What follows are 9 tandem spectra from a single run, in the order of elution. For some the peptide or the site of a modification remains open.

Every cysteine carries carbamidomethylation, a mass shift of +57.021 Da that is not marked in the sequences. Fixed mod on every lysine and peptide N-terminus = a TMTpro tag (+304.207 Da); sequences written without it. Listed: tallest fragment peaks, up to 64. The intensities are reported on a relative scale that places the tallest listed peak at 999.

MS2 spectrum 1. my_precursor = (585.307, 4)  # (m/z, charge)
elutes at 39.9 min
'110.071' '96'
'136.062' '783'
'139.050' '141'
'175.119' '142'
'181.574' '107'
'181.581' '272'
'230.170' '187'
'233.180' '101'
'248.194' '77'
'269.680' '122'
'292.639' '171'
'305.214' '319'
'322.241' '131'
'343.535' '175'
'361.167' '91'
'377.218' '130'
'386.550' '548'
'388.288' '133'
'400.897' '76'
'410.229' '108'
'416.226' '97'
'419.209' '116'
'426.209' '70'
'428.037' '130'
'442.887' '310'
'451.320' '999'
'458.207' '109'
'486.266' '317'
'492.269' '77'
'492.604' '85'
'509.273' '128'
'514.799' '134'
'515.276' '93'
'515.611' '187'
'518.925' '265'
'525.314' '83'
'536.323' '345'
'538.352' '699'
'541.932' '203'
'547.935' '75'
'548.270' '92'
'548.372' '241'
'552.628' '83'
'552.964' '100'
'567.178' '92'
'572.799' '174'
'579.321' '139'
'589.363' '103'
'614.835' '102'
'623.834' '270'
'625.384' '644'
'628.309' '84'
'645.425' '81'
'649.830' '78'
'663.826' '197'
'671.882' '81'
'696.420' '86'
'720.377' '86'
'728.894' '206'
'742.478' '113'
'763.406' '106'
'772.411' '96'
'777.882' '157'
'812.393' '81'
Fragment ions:
| m/z | ion |
|---|---|
| 451.320 | y1 |
| 538.352 | y2 |
| 269.680 | y2++ |
| 625.384 | y3 |
| 696.420 | y4 |
| 628.309 | b7++ |
| 419.209 | b7+++ |
| 663.826 | b8++ |
| 442.887 | b8+++ |
| 720.377 | b9++ |
| 777.882 | b10++ |
| 518.925 | b10+++ |
| 547.935 | b11+++ |
| 514.799 | b6-H3PO4++ |
| 579.321 | b7-H3PO4++ |
| 614.835 | b8-H3PO4++ |
| 728.894 | b10-H3PO4++ |
| 772.411 | b11-H3PO4++ |
| 812.393 | b11-H2O++ |
| 305.214 | cleaved tag |
| 548.270 | b11+++ isotope |
Potential peptides:
- NVRRES(ph)EALDSASSK via the M+1 peak (99%)
Molecular formula: C81[13C]14H164N25[15N]4O36P
Cleavages seen: 8 of 14
Precursor neutral mass: 2337.199 Da (M+1 peak)

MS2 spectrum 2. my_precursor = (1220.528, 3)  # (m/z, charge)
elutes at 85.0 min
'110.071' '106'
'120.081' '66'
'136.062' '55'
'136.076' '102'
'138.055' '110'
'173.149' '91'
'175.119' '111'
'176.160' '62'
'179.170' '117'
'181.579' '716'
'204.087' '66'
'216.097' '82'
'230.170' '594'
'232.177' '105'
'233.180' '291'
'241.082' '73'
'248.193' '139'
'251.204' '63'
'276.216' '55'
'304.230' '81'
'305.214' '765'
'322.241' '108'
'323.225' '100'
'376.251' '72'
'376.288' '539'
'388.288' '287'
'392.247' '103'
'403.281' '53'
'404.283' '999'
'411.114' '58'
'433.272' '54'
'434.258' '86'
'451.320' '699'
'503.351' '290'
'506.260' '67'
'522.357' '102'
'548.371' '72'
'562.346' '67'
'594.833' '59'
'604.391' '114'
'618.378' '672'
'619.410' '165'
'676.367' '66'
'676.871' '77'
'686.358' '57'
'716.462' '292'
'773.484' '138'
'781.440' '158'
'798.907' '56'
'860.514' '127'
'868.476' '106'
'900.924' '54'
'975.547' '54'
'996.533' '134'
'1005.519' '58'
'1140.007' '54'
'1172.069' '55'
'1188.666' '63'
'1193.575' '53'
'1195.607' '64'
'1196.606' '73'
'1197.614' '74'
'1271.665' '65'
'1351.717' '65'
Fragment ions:
| m/z | ion |
|---|---|
| 451.320 | y1 |
| 522.357 | y2 |
| 619.410 | y3 |
| 716.462 | y4 |
| 773.484 | y5 |
| 860.514 | y6 |
| 975.547 | y7 |
| 1188.666 | y9 |
| 594.833 | y9++ |
| 404.283 | b1 |
| 503.351 | b2 |
| 618.378 | b3 |
| 781.440 | b4 |
| 868.476 | b5 |
| 996.533 | b6 |
| 1271.665 | b8 |
| 376.288 | a1 |
| 216.097 | int(SQ) |
| 120.081 | imm(F) |
| 136.076 | imm(Y) |
| 305.214 | cleaved tag |
Potential peptides:
- VVDYSQFQES(ph)DDADEDY(ph)GRDSGPPAK via the M+1 peak (90%)
- VVDYS(ph)QFQES(ph)DDADEDYGRDSGPPAK via the M+1 peak (5%)
The doubt is over which residue is modified.
Molecular formula: C138[13C]14H228N34[15N]4O62P2
Cleavages seen: 15 of 25
Precursor neutral mass: 3658.562 Da (M+1 peak)

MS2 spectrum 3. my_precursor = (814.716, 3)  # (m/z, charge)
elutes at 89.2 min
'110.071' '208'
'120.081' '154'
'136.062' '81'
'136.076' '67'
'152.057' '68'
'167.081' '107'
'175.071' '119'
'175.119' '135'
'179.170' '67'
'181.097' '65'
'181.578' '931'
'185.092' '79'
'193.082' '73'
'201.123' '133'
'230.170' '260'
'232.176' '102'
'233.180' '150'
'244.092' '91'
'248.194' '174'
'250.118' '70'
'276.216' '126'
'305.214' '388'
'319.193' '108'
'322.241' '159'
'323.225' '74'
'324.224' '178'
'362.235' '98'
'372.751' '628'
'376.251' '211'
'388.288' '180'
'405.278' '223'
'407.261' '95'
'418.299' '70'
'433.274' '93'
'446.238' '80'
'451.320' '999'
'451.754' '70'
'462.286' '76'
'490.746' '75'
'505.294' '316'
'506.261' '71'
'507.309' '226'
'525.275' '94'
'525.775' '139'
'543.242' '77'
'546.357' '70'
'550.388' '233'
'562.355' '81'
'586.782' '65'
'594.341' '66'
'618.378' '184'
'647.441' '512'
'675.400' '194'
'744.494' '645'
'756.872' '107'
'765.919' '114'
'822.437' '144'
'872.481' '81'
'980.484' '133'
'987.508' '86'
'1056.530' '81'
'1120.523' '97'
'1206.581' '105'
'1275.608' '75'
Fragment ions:
| m/z | ion |
|---|---|
| 451.320 | y1 |
| 550.388 | y2 |
| 647.441 | y3 |
| 324.224 | y3++ |
| 744.494 | y4 |
| 372.751 | y4++ |
| 376.251 | b1 |
| 505.294 | b2 |
| 618.378 | b3 |
| 675.400 | b4 |
| 822.437 | b5 |
| 407.261 | y5-H3PO4++ |
| 872.481 | b6-CH4SO |
| 987.508 | b7-CH4SO |
| 1120.523 | b8-H3PO4 |
| 167.081 | int(PS-H2O) |
| 185.092 | int(PS) |
| 305.214 | cleaved tag |
Potential peptides:
- AELGM(ox)NDS(ph)PSQS(ph)PPVK via the M+1 peak (85%)
- AELGM(ox)NDS(ph)PS(ph)QSPPVK via the M+1 peak (10%)
- AELGM(ox)NDSPS(ph)QS(ph)PPVK via the M+1 peak (5%)
The doubt is over which residue is modified.
Molecular formula: C85[13C]14H165N21[15N]4O39P2S
Cleavages seen: 9 of 15
Precursor neutral mass: 2441.126 Da (M+1 peak)

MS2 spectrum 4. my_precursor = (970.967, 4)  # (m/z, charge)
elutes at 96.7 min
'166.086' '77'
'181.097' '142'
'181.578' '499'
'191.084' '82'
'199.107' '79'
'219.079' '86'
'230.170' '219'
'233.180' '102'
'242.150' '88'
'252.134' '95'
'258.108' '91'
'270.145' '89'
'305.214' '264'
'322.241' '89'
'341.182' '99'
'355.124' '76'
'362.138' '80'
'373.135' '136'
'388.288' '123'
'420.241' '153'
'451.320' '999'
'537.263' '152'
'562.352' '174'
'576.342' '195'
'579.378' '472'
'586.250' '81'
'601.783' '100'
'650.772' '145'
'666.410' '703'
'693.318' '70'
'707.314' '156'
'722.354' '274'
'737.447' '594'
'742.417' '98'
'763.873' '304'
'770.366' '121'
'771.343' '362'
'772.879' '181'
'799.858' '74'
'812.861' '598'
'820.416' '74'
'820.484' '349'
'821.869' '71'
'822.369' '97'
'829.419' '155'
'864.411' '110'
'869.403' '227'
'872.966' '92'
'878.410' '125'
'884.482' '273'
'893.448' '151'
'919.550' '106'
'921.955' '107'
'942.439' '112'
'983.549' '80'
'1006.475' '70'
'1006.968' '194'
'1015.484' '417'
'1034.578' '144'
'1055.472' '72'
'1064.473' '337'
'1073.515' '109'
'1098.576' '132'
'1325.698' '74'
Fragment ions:
| m/z | ion |
|---|---|
| 451.320 | y1 |
| 579.378 | y2 |
| 666.410 | y3 |
| 737.447 | y4 |
| 884.482 | y5 |
| 983.549 | y6 |
| 1098.576 | y7 |
| 1325.698 | y10 |
| 420.241 | b1 |
| 576.342 | b2 |
| 586.250 | b7++ |
| 650.772 | b8++ |
| 707.314 | b9++ |
| 771.343 | b10++ |
| 821.869 | b11++ |
| 878.410 | b12++ |
| 942.439 | b13++ |
| 1006.968 | b14++ |
| 1064.473 | b15++ |
| 562.352 | y2-NH3 |
| 820.484 | y5-CH4SO |
| 919.550 | y6-CH4SO |
| 1034.578 | y7-CH4SO |
| 742.417 | b4-H3PO4 |
| 1073.515 | b7-H3PO4 |
| 537.263 | b7-H3PO4++ |
| 601.783 | b8-H3PO4++ |
| 722.354 | b10-H3PO4++ |
| 772.879 | b11-H3PO4++ |
| 812.861 | b11-H2O++ |
| 829.419 | b12-H3PO4++ |
| 869.403 | b12-H2O++ |
| 893.448 | b13-H3PO4++ |
| 1015.484 | b15-H3PO4++ |
| 1055.472 | b15-H2O++ |
| 181.097 | int(PT-H2O) |
| 191.084 | int(M(ox)A-CO) |
| 199.107 | int(PT) |
| 219.079 | int(M(ox)A) |
| 242.150 | int(LQ) |
| 252.134 | int(PTA-H2O) |
| 258.108 | int(QE) |
| 270.145 | int(PTA) |
| 341.182 | int(PTAA) |
| 355.124 | int(QED-H2O) |
| 362.138 | int(DVM(ox)) |
| 373.135 | int(QED) |
| 305.214 | cleaved tag |
| 822.369 | b11++ isotope |
Potential peptides:
- DRPS(ph)ESDELQTIQEDPTAASGGLDVM(ox)ASQK via the M+1 peak (55%)
- DRPSES(ph)DELQTIQEDPTAASGGLDVM(ox)ASQK via the M+1 peak (40%)
The doubt is over which residue is modified.
Precursor neutral mass: 3879.839 Da (M+1 peak)

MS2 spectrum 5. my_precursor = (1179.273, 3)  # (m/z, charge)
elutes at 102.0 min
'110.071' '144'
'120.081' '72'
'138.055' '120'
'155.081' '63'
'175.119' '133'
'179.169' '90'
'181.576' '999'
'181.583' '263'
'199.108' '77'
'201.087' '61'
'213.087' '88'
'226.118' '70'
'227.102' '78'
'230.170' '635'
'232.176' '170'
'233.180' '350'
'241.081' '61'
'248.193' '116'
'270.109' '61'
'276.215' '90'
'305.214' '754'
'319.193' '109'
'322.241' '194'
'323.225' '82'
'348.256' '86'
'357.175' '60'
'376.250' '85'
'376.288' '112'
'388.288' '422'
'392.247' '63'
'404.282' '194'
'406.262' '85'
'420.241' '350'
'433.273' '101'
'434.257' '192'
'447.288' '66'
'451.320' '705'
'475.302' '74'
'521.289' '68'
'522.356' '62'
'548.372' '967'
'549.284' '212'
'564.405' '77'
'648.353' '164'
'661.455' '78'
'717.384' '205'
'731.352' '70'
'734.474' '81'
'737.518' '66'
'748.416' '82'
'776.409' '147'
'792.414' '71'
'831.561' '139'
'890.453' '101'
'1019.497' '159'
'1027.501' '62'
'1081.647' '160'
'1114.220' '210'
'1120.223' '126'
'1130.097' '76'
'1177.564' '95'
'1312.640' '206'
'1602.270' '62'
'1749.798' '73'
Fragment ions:
| m/z | ion |
|---|---|
| 451.320 | y1 |
| 548.372 | y2 |
| 661.455 | y3 |
| 831.561 | y5 |
| 420.241 | b1 |
| 549.284 | b2 |
| 648.353 | b3 |
| 776.409 | b4 |
| 890.453 | b5 |
| 1019.497 | b6 |
| 1177.564 | b8 |
| 392.247 | a1 |
| 521.289 | a2 |
| 748.416 | a4 |
| 357.175 | int(EVQ) |
| 305.214 | cleaved tag |
Potential peptides:
- DEVQNEGTAAESDS(ph)PLKEDGLLPK via the M+1 peak (60%)
- DEVQNEGTAAES(ph)DSPLKEDGLLPK via the M+1 peak (25%)
The doubt is over which residue is modified.
Precursor neutral mass: 3534.797 Da (M+1 peak)

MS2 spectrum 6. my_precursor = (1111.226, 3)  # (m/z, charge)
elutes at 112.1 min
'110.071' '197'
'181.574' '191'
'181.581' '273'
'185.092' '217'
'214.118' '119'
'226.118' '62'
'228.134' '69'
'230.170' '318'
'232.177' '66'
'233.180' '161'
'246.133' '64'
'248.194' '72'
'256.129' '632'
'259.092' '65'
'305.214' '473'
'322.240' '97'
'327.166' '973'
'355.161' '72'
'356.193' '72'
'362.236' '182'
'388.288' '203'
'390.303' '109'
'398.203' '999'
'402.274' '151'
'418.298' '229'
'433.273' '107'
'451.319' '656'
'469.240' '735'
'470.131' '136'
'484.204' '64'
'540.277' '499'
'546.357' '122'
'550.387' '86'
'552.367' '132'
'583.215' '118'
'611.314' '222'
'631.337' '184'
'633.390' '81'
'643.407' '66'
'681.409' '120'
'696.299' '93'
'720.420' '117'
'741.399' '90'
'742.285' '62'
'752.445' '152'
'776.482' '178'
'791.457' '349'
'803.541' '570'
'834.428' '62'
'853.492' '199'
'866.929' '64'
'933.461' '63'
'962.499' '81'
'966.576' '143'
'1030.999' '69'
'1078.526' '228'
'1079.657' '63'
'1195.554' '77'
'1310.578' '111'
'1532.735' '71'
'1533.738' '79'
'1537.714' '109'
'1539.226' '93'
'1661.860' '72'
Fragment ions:
| m/z | ion |
|---|---|
| 451.319 | y1 |
| 552.367 | y2 |
| 681.409 | y3 |
| 752.445 | y4 |
| 853.492 | y5 |
| 966.576 | y6 |
| 1079.657 | y7 |
| 1661.860 | y11 |
| 418.298 | b1 |
| 546.357 | b2 |
| 633.390 | b3 |
| 720.420 | b4 |
| 791.457 | b5 |
| 1532.735 | b11 |
| 390.303 | a1 |
| 256.129 | int(SAP) |
| 355.161 | int(PQE) |
| 470.131 | int(PY(ph)E) |
| 484.204 | int(PQEE) |
| 583.215 | int(PY(ph)EL) |
| 696.299 | int(PY(ph)ELL) |
| 742.285 | int(PQEEEE) |
| 110.071 | imm(H) |
| 305.214 | cleaved tag |
| 1533.738 | b11 isotope |
Potential peptides:
- IQSSAPQEEEEHPY(ph)ELLLTAETK via the M+1 peak (99%)
Molecular formula: C131[13C]14H231N30[15N]4O52P
Cleavages seen: 14 of 22
Precursor neutral mass: 3330.656 Da (M+1 peak)

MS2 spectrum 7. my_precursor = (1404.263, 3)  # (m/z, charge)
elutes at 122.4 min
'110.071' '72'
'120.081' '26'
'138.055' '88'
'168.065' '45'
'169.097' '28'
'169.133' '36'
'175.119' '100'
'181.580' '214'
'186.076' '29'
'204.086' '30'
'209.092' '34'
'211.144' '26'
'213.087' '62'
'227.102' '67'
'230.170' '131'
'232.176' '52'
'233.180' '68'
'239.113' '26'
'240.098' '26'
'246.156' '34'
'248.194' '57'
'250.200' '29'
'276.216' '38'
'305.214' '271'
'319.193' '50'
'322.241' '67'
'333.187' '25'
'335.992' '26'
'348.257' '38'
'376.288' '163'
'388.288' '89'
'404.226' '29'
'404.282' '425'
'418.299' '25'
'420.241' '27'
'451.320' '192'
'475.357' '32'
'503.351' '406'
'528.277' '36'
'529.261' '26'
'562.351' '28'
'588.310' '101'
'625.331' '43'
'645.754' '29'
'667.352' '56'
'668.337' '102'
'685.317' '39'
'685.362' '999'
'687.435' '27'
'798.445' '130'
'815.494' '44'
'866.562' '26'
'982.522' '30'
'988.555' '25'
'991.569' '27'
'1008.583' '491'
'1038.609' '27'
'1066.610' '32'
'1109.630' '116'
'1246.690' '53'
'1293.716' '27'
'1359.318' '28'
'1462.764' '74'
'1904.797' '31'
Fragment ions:
| m/z | ion |
|---|---|
| 175.119 | y1 |
| 246.156 | y2 |
| 333.187 | y3 |
| 404.226 | y4 |
| 588.310 | y6 |
| 685.362 | y7 |
| 798.445 | y8 |
| 1008.583 | y10 |
| 1109.630 | y11 |
| 1246.690 | y12 |
| 1462.764 | y14 |
| 404.282 | b1 |
| 503.351 | b2 |
| 687.435 | b4 |
| 815.494 | b5 |
| 667.352 | y7-H2O |
| 668.337 | y7-NH3 |
| 376.288 | a1 |
| 475.357 | a2 |
| 211.144 | int(PL) |
| 239.113 | int(HT) |
| 110.071 | imm(H) |
| 305.214 | cleaved tag |
Potential peptides:
- VVPSQGDS(ph)DS(ph)DTDS(ph)SQEENQVSEHTPLLPPSASAR (15%)
- VVPSQGDS(ph)DS(ph)DTDSS(ph)QEENQVSEHTPLLPPSASAR (15%)
- VVPSQGDS(ph)DSDTDS(ph)S(ph)QEENQVSEHTPLLPPSASAR (15%)
- VVPSQGDS(ph)DSDT(ph)DS(ph)SQEENQVSEHTPLLPPSASAR (10%)
The doubt is over which residue is modified.
Precursor neutral mass: 4209.767 Da

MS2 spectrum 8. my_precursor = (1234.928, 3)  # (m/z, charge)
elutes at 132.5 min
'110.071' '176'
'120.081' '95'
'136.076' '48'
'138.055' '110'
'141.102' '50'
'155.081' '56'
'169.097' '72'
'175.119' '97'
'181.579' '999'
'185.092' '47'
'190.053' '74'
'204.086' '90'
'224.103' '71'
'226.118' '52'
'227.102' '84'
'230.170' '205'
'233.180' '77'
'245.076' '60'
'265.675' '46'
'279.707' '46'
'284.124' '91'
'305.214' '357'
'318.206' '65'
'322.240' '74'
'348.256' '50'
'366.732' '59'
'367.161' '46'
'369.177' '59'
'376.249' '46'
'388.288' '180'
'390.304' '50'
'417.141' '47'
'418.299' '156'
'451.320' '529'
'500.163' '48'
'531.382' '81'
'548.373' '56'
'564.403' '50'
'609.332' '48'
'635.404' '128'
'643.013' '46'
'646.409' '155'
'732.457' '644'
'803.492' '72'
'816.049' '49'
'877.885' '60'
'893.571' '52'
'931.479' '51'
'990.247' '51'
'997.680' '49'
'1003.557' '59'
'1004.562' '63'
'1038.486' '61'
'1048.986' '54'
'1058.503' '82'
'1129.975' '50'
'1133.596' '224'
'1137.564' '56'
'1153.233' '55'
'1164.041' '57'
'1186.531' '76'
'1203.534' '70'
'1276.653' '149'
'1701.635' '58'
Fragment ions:
| m/z | ion |
|---|---|
| 451.320 | y1 |
| 635.404 | y3 |
| 318.206 | y3++ |
| 732.457 | y4 |
| 366.732 | y4++ |
| 803.492 | y5 |
| 418.299 | b1 |
| 531.382 | b2 |
| 646.409 | b3 |
| 1003.557 | b6 |
| 1276.653 | b9 |
| 390.304 | a1 |
| 284.124 | int(PGE) |
| 369.177 | int(PAEA) |
| 136.076 | imm(Y) |
| 305.214 | cleaved tag |
| 1004.562 | b6 isotope |
Potential peptides:
- LIDLEDSADVGEQPGEVGYSGS(ph)PAEAPPSK (45%)
- LIDLEDSADVGEQPGEVGY(ph)SGSPAEAPPSK (20%)
- LIDLEDSADVGEQPGEVGYS(ph)GSPAEAPPSK (20%)
The doubt is over which residue is modified.
Precursor neutral mass: 3701.762 Da

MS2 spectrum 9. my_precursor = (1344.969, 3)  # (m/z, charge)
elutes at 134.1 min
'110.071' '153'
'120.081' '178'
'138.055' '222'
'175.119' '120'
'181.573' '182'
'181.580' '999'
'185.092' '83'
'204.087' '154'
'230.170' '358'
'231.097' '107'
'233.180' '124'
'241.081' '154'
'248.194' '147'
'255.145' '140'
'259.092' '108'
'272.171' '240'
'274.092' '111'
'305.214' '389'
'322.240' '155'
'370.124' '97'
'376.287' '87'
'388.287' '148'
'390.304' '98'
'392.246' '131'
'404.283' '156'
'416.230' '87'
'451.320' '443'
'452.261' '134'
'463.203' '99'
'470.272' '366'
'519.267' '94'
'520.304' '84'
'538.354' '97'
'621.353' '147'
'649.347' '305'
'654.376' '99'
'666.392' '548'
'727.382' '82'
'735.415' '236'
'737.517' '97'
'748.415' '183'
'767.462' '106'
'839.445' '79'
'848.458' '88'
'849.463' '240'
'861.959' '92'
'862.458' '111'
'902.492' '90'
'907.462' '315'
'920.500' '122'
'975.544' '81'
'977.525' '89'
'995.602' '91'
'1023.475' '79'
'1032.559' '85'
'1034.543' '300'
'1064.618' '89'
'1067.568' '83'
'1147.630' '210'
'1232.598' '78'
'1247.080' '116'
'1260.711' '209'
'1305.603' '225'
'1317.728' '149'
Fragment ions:
| m/z | ion |
|---|---|
| 175.119 | y1 |
| 272.171 | y2 |
| 470.272 | y4 |
| 666.392 | y6 |
| 392.246 | b1 |
| 520.304 | b2 |
| 649.347 | b3 |
| 748.415 | b4 |
| 849.463 | b5 |
| 920.500 | b6 |
| 977.525 | b7 |
| 1034.543 | b8 |
| 1147.630 | b9 |
| 1260.711 | b10 |
| 1317.728 | b11 |
| 861.959 | b15++ |
| 1032.559 | b18++ |
| 255.145 | y2-NH3 |
| 452.261 | y4-H2O |
| 735.415 | y7-H3PO4 |
| 907.462 | y9-H3PO4 |
| 1305.603 | y13-H3PO4 |
| 902.492 | b6-H2O |
| 621.353 | a3 |
| 185.092 | int(PS) |
| 519.267 | int(PGNHL) |
| 110.071 | imm(H) |
| 305.214 | cleaved tag |
| 862.458 | b15++ isotope |
Potential peptides:
- SQEVTAGGILGPGNHLLDS(ph)PSLTPGEDGDS(ph)PVPTPR via the M+1 peak (45%)
- SQEVTAGGILGPGNHLLDSPSLT(ph)PGEDGDS(ph)PVPTPR via the M+1 peak (40%)
- SQEVTAGGILGPGNHLLDSPS(ph)LTPGEDGDS(ph)PVPTPR via the M+1 peak (15%)
The doubt is over which residue is modified.
Precursor neutral mass: 4031.885 Da (M+1 peak)

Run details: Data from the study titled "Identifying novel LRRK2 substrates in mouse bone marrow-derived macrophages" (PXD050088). The sample comes from Mus musculus. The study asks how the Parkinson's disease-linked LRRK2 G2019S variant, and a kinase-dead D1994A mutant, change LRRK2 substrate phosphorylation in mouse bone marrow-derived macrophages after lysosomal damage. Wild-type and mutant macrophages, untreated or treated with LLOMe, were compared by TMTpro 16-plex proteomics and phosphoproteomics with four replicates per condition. Recorded for this sample: material: bone marrow-derived macrophages. Protease used: trypsin. The measurements used Orbitrap Eclipse as the mass spectrometer and HCD for fragmentation.